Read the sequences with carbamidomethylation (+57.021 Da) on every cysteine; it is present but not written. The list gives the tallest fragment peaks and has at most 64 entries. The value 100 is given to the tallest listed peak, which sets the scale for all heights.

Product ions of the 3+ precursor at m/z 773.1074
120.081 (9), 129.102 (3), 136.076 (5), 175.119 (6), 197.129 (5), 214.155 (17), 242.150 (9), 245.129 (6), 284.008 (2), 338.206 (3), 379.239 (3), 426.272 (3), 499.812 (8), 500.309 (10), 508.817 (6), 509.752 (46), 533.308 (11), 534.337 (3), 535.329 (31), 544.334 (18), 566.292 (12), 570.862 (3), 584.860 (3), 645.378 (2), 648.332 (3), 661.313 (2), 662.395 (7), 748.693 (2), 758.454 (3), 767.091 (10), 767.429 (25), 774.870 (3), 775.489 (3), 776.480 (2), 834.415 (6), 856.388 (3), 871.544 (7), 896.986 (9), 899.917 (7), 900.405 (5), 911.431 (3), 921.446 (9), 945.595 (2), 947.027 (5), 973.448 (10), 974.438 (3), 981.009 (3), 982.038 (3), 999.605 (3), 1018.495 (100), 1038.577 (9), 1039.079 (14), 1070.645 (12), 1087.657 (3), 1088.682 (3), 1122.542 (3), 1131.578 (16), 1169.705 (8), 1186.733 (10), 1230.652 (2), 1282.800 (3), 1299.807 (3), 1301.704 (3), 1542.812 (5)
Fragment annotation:
y1 +R	175.119
y4 +KTE	533.308
y5 +D	648.332
y6 +W	834.415
y7 +S	921.446
y8 +P	1018.495
y8++	509.752
y9 +L	1131.578
y9++	566.292
y10 +V	1230.652
y11 +A	1301.704
y13 +LQ	1542.812
y15++ +HL	896.986
y17++ +AV	982.038
y18++ +L	1038.577
b2 +QI	242.150
b4 +LA	426.272
b6 +VH	662.395
b7 +L	775.489
b9++ +LQ	508.817
b10 +A	1087.657
b10++	544.334
b11 +V	1186.733
b12 +L	1299.807
b3-NH3	338.206
b6-NH3	645.378
b7-NH3	758.454
b7-H2O++	379.239
b8-NH3	871.544
b9-NH3	999.605
b9-H2O++	499.812
b9-NH3++	500.309
b10-NH3	1070.645
b10-H2O++	535.329
b11-NH3	1169.705
b11-H2O++	584.860
b12-NH3	1282.800
a2	214.155
prec-H2O+++	767.091
prec-NH3+++	767.429
y18++ 13C	1039.079
Rank 1: QILAVHLLQAVLPSWDKTER
Est. probability: 99%
Lower-ranked matches: none close
Modifications: none; Chemical formula: C106H173N29O29; Monoisotopic mass: 2316.2954 Da; Mass error: +2.1 ppm; Precursor neutral mass: 2316.300 Da; Order not shown by the fragments: Q1-I2, L8-Q9, K17-E19

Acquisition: Sample: Homo sapiens. Protein cleavage by trypsin. Fragmented using HCD.